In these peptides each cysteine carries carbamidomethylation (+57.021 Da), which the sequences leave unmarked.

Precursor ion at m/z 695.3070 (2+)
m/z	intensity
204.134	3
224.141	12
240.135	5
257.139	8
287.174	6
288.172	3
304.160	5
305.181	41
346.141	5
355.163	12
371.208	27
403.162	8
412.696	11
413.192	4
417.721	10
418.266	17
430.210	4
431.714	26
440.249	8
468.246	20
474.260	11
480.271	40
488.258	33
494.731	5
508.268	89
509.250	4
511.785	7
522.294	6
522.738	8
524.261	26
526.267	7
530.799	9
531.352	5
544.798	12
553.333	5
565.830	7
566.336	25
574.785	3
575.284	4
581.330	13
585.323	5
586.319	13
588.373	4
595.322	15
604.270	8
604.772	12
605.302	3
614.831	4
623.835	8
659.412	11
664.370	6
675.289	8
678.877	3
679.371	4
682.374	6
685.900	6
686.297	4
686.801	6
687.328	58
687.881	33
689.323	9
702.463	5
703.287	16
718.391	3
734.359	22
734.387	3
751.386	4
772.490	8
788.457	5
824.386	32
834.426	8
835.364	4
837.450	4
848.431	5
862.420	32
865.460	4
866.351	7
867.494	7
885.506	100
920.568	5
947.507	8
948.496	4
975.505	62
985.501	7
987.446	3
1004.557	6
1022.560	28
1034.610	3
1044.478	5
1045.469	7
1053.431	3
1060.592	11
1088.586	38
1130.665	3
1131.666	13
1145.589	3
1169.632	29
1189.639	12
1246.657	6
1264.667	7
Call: [-17.0265]-QAYGYHYWYR
Match probability: 90%
Lower-ranked matches: n/a
Elemental formula: C69H80N16O16; Calculated mass: 1388.5938 Da; Error: +4.0 ppm; Backbone bonds with an ion: 6 of 9; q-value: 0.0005
Assigned peaks: b3 = 346.14, b4 = 403.16, y5^2+ = 412.70, y7^2+ = 522.74, y3 = 524.26, y8^2+ = 604.27, y8^2+ iso1 = 604.77, a6 = 675.29, prec-H2O^2+ = 686.30, prec-NH3^2+ = 686.80, y4 = 687.33, b6 = 703.29, y5 = 824.39, b7 = 866.35, y6 = 987.45, y7 = 1044.48

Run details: Sample origin: Adineta vaga. Sample conditions: material: whole animal soluble protein extract. Proteolysis: trypsin. Analysis was carried out on timsTOF Pro.